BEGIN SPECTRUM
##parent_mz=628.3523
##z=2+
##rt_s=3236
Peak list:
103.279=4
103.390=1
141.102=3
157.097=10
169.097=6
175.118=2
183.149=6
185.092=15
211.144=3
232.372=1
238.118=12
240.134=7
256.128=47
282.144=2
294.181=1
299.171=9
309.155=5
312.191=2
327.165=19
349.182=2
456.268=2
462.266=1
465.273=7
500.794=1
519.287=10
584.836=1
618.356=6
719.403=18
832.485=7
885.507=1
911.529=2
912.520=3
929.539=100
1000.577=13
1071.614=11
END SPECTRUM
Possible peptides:
  SPAAPITVGLSSR 99%
Modifications: none | Formula: C54H94N16O18 | Calculated mass: 1254.6932 Da | Precursor mass error: -2.5 ppm | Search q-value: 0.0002 | Measured neutral mass: 1254.690 Da | Residues whose order the peaks leave open: none
Fragment annotation:
175.118 y1
349.182 y3
462.266 y4
519.287 y5
618.356 y6
719.403 y7
832.485 y8
929.539 y9
465.273 y9(2+)
1000.577 y10
500.794 y10(2+)
1071.614 y11
584.836 y12(2+)
185.092 b2
256.128 b3
327.165 b4
911.529 y9-H2O
912.520 y9-NH3
456.268 y9-H2O(2+)
238.118 b3-H2O
309.155 b4-H2O
157.097 a2
299.171 a4
141.102 int(PA-CO)
169.097 int(PA)
183.149 int(PI-CO)
211.144 int(PI)
240.134 int(PAA)
294.181 int(PIT-H2O)
312.191 int(PIT)

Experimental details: The biological source of the sample is Segatella baroniae B14. The sample: strain: B14; material: cells; medium: M2-B. The digest was prepared with trypsin. The spectra come from Q Exactive HF, and fragmentation was by HCD.